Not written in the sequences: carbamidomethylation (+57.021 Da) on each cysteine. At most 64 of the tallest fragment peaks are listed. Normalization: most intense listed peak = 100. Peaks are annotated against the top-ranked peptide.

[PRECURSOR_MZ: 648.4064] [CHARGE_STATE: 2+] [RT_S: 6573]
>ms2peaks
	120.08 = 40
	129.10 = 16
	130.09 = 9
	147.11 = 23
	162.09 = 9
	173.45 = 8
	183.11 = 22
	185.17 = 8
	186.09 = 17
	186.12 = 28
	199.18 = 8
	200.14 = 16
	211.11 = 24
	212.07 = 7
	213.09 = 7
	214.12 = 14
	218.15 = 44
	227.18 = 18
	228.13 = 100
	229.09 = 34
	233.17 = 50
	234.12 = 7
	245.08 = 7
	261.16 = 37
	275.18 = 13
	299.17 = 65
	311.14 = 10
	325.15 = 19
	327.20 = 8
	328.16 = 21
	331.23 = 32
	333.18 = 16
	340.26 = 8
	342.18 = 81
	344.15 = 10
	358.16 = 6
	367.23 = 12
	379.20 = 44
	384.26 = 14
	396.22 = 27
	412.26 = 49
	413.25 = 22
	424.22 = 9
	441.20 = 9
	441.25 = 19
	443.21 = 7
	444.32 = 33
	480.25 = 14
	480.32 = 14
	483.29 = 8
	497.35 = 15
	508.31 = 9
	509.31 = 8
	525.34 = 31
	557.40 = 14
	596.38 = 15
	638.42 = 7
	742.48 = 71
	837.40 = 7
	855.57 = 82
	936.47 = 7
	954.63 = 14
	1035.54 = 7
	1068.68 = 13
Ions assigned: y1 at 147.11; y2 at 218.15; y3 at 331.23; y4 at 444.32; y5 at 557.40; y7 at 742.48; y8 at 855.57; y9 at 954.63; y10 at 1068.68; b2 at 228.13; b3 at 342.18; b4 at 441.25; y1-H2O at 129.10; y1-NH3 at 130.09; b2-NH3 at 211.11; b3-NH3 at 325.15; b4-NH3 at 424.22; a2 at 200.14; a4 at 413.25; GQ internal at 186.09; NV-CO internal at 186.12; IL-CO internal at 199.18; NV internal at 214.12; IL internal at 227.18; NN internal at 229.09; IGQ internal at 299.17; NVI internal at 327.20; NNV internal at 328.16; ILL internal at 340.26; IGQI internal at 412.26
Possible sequences:
#1 LNNVIGQILLAK 99%
Calculated monoisotopic mass: 1294.7973 Da | Intensity explained: 64% | Bonds covered: 9 of 11 | Taxon: Fusobacterium nucleatum | Order taken from the database: L1-N2, G6-Q7

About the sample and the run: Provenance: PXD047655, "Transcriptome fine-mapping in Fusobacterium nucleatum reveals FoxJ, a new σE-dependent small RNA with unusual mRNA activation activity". The biological source of the sample is Fusobacterium nucleatum subsp. nucleatum ATCC 23726. Conditions of this sample: strain: ATCC 23726; material: cells; genome: NZ_CP028109.1. The proteins had been digested by trypsin. Spectra from Orbitrap Fusion, fragmentation method HCD.